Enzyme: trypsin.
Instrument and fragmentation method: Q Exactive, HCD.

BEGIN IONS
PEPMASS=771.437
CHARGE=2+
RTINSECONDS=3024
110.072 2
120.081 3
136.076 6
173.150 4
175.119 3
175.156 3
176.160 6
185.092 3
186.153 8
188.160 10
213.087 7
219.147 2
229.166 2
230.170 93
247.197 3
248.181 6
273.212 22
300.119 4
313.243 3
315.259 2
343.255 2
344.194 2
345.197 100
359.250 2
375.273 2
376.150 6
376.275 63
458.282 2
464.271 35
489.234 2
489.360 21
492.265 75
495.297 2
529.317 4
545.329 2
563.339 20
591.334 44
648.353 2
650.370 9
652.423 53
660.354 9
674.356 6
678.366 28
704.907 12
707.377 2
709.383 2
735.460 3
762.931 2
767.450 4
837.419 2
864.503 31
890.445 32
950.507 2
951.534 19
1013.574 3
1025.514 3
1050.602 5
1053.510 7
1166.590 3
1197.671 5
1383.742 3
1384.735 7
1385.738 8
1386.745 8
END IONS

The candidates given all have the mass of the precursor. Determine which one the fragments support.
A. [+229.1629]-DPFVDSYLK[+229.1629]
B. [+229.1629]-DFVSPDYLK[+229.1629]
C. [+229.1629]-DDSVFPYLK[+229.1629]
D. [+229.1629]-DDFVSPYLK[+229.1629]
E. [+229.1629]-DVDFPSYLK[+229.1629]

Answer: B

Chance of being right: 99%
Annotation: 376.275 (y1), 489.360 (y2), 652.423 (y3), 767.450 (y4), 864.503 (y5), 951.534 (y6), 1050.602 (y7), 1197.671 (y8), 345.197 (b1), 492.265 (b2), 591.334 (b3), 678.366 (b4), 890.445 (b6), 1053.510 (b7), 1166.590 (b8), 359.250 (y1-NH3), 660.354 (b4-H2O), 464.271 (a2), 563.339 (a3), 650.370 (a4), 1025.514 (a7), 185.092 (int SP), 213.087 (int PD), 300.119 (int SPD), 376.150 (int PDY), 489.234 (int PDYL), 120.081 (F immonium), 136.076 (Y immonium), 230.170 (cleaved tag)